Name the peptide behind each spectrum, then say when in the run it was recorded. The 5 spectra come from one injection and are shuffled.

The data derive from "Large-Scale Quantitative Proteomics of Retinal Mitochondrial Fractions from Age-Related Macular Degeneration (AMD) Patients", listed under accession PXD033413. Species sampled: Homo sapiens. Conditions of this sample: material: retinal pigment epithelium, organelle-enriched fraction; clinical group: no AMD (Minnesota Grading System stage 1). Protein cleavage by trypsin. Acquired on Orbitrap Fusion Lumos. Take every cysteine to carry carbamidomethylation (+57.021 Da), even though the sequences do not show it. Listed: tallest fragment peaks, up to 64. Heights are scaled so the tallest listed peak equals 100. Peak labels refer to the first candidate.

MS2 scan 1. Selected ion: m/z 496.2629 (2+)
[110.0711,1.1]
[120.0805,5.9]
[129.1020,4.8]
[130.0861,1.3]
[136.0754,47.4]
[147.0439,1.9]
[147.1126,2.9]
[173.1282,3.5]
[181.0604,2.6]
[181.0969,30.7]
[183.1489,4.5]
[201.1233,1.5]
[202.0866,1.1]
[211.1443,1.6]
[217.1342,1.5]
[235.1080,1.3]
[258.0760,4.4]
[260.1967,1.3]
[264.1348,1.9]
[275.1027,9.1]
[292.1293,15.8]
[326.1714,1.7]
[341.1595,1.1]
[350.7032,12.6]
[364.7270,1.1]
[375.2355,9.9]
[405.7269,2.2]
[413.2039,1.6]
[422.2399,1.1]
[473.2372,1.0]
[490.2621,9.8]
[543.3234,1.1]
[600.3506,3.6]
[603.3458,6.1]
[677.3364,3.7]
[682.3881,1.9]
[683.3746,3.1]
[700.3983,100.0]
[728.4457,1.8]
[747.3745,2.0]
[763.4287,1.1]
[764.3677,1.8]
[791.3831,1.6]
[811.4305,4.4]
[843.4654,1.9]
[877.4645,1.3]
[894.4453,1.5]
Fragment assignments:
375.2355: y3 +SIR
490.2621: y4 +D
603.3458: y5 +I
700.3983: y6 +P
350.7032: y6²⁺
292.1293: b2 +YQ
473.2372: y4-NH3
682.3881: y6-H2O
683.3746: y6-NH3
811.4305: y7-NH3
405.7269: y7-H2O²⁺
275.1027: b2-NH3
264.1348: a2
173.1282: internal SI-CO
183.1489: internal PI-CO
201.1233: internal SI
211.1443: internal PI
326.1714: internal PID
413.2039: internal PIDS
136.0754: Imm-Y
Rank 1: YQPIDSIR
Certainty: 99%
Alternative assignments: none found
Eluted at 41.8 min

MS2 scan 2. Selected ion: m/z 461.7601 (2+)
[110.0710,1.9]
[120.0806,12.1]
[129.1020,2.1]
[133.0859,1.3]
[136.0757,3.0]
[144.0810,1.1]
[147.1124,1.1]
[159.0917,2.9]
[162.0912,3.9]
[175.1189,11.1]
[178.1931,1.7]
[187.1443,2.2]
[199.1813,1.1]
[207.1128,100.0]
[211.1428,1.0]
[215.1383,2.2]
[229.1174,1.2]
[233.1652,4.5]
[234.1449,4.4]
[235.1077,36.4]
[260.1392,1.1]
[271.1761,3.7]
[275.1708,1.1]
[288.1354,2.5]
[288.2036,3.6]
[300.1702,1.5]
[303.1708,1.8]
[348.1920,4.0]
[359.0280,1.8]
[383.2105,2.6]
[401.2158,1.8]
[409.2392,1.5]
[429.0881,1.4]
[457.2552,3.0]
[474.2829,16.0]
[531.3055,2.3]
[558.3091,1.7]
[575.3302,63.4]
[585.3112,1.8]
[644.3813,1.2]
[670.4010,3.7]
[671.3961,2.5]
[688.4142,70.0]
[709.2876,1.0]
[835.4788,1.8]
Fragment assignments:
175.1189: y1 +R
288.2036: y2 +L
474.2829: y3 +W
575.3302: y4 +T
688.4142: y5 +I
835.4788: y6 +F
235.1077: b2 +SF
348.1920: b3 +I
271.1761: y2-NH3
457.2552: y3-NH3
558.3091: y4-NH3
670.4010: y5-H2O
409.2392: y6-H2O²⁺
207.1128: a2
187.1443: internal IT-CO
215.1383: internal IT
260.1392: internal TW-CO
288.1354: internal TW
300.1702: internal WL
383.2105: internal ITW-H2O
401.2158: internal ITW
120.0806: Imm-F
159.0917: Imm-W
Rank 1: SFITWLR
Certainty: 99%
Alternative assignments: none found
Eluted at 99.9 min

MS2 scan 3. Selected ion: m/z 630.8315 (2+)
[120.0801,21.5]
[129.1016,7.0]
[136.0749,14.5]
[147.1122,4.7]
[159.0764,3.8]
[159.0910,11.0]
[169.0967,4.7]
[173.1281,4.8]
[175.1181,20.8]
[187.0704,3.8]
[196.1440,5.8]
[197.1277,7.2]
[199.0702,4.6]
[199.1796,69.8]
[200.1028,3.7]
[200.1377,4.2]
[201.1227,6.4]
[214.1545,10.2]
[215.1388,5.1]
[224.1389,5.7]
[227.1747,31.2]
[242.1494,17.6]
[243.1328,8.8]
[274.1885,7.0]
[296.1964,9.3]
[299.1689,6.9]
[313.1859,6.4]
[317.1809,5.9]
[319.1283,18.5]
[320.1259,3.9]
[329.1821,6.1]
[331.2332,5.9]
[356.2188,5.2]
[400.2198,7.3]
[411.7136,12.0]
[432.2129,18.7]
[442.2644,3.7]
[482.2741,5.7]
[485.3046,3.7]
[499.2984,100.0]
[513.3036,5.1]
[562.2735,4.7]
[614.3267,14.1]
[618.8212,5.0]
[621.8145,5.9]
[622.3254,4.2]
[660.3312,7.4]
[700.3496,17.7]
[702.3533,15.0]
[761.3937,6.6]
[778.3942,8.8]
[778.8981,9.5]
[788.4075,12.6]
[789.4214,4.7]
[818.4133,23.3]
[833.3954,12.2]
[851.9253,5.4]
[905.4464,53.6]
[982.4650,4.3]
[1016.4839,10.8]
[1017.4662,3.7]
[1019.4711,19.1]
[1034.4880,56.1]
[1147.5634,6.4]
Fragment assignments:
175.1181: y1 +R
499.2984: y4 +PNI
614.3267: y5 +D
761.3937: y6 +F
818.4133: y7 +G
905.4464: y8 +S
1034.4880: y9 +E
1147.5634: y10 +L
227.1747: b2 +LL
356.2188: b3 +E
482.2741: y4-NH3
1016.4839: y9-H2O
1017.4662: y9-NH3
199.1796: a2
215.1388: internal LE-CO
243.1328: internal LE
320.1259: internal GFD
120.0801: Imm-F
Rank 1: LLESGFDPNIR
Certainty: 99%
Alternative assignments: none found
Eluted at 70.0 min

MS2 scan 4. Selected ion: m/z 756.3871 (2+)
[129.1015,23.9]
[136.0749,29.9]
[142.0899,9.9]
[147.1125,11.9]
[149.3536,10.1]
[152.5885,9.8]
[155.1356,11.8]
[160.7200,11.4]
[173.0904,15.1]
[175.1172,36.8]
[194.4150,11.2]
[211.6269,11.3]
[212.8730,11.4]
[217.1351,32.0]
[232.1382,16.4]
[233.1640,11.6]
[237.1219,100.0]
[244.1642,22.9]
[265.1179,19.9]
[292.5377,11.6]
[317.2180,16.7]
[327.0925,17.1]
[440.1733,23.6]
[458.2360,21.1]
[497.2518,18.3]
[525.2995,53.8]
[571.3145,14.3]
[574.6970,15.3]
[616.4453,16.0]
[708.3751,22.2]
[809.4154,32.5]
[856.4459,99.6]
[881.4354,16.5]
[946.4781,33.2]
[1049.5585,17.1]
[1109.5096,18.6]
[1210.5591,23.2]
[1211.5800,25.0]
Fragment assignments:
175.1172: y1 +R
232.1382: y2 +G
458.2360: y4 +PE
571.3145: y5 +L
708.3751: y6 +H
809.4154: y7 +T
946.4781: y8 +H
173.0904: b2 +TA
244.1642: a3
Rank 1: TAVFFHTHLPEGR
Certainty: 99%
Alternative assignments: none found
Eluted at 46.5 min

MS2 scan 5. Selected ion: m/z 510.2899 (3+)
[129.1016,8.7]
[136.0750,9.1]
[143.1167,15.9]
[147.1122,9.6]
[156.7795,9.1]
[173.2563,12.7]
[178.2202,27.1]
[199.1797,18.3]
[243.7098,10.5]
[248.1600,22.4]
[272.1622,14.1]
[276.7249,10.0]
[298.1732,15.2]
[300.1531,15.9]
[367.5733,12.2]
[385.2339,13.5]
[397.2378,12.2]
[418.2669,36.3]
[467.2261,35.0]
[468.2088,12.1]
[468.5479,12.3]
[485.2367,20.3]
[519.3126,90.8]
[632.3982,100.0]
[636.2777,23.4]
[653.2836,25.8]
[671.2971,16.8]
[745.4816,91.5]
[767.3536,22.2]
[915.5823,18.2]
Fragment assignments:
147.1122: y1 +K
248.1600: y2 +T
418.2669: y4 +GL
519.3126: y5 +T
632.3982: y6 +L
745.4816: y7 +L
915.5823: y9 +GI
485.2367: b5
671.2971: b7 +EG
129.1016: y1-H2O
467.2261: b5-H2O
468.2088: b5-NH3
653.2836: b7-H2O
767.3536: b8-NH3
272.1622: internal LTG
300.1531: internal LEG
Rank 1: EAGNLEGILLTGLTK
Certainty: 99%
Alternative assignments: none found
Eluted at 128.5 min